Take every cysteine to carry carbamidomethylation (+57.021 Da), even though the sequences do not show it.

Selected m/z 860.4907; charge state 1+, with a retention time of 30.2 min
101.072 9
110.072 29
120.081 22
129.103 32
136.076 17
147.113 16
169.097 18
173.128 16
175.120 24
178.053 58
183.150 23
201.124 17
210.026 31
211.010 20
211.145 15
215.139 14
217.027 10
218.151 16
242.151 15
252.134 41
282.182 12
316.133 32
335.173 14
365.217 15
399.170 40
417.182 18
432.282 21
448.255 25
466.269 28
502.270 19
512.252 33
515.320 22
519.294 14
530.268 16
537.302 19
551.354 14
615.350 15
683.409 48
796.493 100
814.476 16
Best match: IPAM[+15.9949]TIAK
Assignment confidence: 99%
PTMs: oxidation on M4
Calculated monoisotopic mass: 859.4837 Da
Error: -0.4 ppm
Explained intensity: 43%
Bond coverage: 6 of 7
From protein: 60 kDa heat shock protein, mitochondrial (Hspd1, P63038)
Residues whose order the peaks leave open: I1-P2
Fragment matches: 129.103 = y(1)-H2O+, 147.113 = y(1)+, 183.150 = a(2)+, 211.145 = b(2)+, 218.151 = y(2)+, 282.182 = b(3)+, 365.217 = b(4)-CH4SO+, 432.282 = y(4)+, 466.269 = b(5)-CH4SO+, 502.270 = a(5)+, 512.252 = b(5)-H2O+, 515.320 = y(5)-CH4SO+, 530.268 = b(5)+, 683.409 = y(7)-CH4SO+, 796.493 = precursor-CH4SO+

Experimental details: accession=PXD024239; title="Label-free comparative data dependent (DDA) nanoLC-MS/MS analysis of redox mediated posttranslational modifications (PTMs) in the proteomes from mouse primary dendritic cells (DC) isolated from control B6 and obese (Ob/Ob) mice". The sample was taken from Mus musculus. The peptides result from digestion with trypsin. These spectra were measured on Q Exactive HF.